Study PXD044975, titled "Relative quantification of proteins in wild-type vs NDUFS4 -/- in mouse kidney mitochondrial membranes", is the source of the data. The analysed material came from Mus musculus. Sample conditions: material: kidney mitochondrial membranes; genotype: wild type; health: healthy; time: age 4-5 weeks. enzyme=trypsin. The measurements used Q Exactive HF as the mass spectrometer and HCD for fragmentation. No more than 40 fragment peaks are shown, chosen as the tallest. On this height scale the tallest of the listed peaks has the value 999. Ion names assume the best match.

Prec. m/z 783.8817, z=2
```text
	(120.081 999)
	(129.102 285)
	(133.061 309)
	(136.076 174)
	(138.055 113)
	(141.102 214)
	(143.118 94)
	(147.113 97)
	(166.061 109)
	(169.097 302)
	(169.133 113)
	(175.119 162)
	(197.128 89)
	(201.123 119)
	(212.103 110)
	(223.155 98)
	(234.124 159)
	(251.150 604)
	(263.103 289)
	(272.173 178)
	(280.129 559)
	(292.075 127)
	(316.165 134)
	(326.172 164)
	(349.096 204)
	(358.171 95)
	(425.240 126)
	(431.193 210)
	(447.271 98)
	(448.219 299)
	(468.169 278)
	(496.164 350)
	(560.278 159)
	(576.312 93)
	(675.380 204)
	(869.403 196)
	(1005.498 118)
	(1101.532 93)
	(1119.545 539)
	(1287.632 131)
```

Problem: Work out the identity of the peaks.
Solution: y1 = 133.06, y2 = 280.13, y4 = 448.22, b2 = 251.15, b4 = 447.27, b5 = 576.31, b6 = 675.38, b10 = 1005.50, b11 = 1119.55, b11++ = 560.28, b13 = 1287.63, y2-NH3 = 263.10, y4-NH3 = 431.19, b11-H2O = 1101.53, a2 = 223.16, int PA-CO = 141.10, int PA = 169.10, int PV-CO = 169.13, int PV = 197.13, int NP = 212.10, int PAF = 316.17, int PVE = 326.17, int PVEV = 425.24, imm(F) = 120.08

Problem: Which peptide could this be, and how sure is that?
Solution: LHPVEVGGTDNPAFN, 99%

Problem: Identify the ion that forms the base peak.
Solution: The peak at m/z 120.081 comes from imm(F), that is, the immonium ion of phenylalanine.

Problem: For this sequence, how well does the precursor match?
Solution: Calc. m/z 783.8810, error +0.9 ppm.

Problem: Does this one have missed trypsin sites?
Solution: There are none.